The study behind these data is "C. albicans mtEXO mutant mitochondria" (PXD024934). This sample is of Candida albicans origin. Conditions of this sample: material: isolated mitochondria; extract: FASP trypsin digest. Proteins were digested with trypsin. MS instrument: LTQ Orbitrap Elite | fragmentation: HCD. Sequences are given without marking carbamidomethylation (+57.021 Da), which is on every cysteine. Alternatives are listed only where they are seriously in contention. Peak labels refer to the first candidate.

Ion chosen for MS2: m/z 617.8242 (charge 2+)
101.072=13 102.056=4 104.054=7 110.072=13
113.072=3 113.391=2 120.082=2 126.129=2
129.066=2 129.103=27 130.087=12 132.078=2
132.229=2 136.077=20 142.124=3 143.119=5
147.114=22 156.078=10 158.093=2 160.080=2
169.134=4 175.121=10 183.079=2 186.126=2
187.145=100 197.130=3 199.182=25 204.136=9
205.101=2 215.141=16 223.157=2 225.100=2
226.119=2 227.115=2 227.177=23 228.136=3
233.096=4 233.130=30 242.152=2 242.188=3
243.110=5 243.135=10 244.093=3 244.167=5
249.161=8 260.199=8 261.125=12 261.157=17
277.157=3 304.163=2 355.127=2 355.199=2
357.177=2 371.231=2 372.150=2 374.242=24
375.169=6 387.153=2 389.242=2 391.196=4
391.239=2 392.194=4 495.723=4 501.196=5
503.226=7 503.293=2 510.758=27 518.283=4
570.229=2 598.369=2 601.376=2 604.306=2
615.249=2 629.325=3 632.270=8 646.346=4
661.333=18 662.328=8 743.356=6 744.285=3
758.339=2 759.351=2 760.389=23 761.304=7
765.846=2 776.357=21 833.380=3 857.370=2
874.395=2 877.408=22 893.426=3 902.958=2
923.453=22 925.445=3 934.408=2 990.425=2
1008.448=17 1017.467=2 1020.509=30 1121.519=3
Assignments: 147.114: y(1) +K, 260.199: y(2) +I, 389.242: y(3) +E, 518.283: y(4) +E, 646.346: y(5) +Q, 760.389: y(6) +N, 923.453: y(7) +Y, 1020.509: y(8) +P, 510.758: y(8)++, 215.141: b(2) +TL, 129.103: y(1)-H2O, 130.087: y(1)-NH3, 242.188: y(2)-H2O, 371.231: y(3)-H2O, 629.325: y(5)-NH3, 743.356: y(6)-NH3, 197.130: b(2)-H2O, 187.145: a(2), 375.169: internal PYN, 387.153: internal QEE, 501.196: internal NQEE, 503.226: internal PYNQ, 632.270: internal PYNQE, 101.072: immonium Q, 102.056: immonium E, 136.077: immonium Y
Possible sequences: {"TLPYNQEEIK": "very strong, 99%"}
Elemental formula: C55H87N13O19 | Calculated monoisotopic mass: 1233.6241 Da | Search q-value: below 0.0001 | Source protein: RuvB-like helicase 1 (RVB1, Q5A0W7) | Position in protein: 367-376 | Order not fixed by the main ion series: T1-L2